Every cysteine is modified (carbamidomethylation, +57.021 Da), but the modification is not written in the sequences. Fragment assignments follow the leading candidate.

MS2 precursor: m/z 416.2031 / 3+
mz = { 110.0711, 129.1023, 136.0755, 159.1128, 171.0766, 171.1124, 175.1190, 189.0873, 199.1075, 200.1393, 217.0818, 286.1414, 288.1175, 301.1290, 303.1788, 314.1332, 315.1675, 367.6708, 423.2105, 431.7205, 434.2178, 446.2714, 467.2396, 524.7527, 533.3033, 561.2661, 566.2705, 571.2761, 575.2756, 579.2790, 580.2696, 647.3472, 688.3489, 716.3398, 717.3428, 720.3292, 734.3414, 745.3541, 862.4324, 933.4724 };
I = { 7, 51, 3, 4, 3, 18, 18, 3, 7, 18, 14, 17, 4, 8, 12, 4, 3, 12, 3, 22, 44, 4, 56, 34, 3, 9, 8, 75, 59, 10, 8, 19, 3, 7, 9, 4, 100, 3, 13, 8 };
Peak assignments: 175.1190 y1 +R, 303.1788 y2 +Q, 434.2178 y3 +M, 571.2761 y4 +H, 286.1414 y4^2, 734.3414 y5 +Y, 367.6708 y5^2, 862.4324 y6 +K, 431.7205 y6^2, 933.4724 y7 +A, 467.2396 y7^2, 524.7527 y8^2 +D, 575.2756 y9^2 +T, 199.1075 b2 +PT, 314.1332 b3 +D, 423.2105 y6-NH3^2, 566.2705 y9-H2O^2, 171.1124 a2, 189.0873 int TD-CO, 200.1393 int AK, 217.0818 int TD, 288.1175 int TDA, 301.1290 int YH, 315.1675 int DAK, 110.0711 imm H, 136.0755 imm Y
Plausible peptides:
- PTDAKYHMQR | almost certain
Share of listed intensity explained: 81% | Cleavages seen: 9 of 9 | Species: Homo sapiens | Neutral mass: 1245.587 Da | Order not shown by the fragments: none

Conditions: Biological source: Homo sapiens. The fragments were produced by HCD.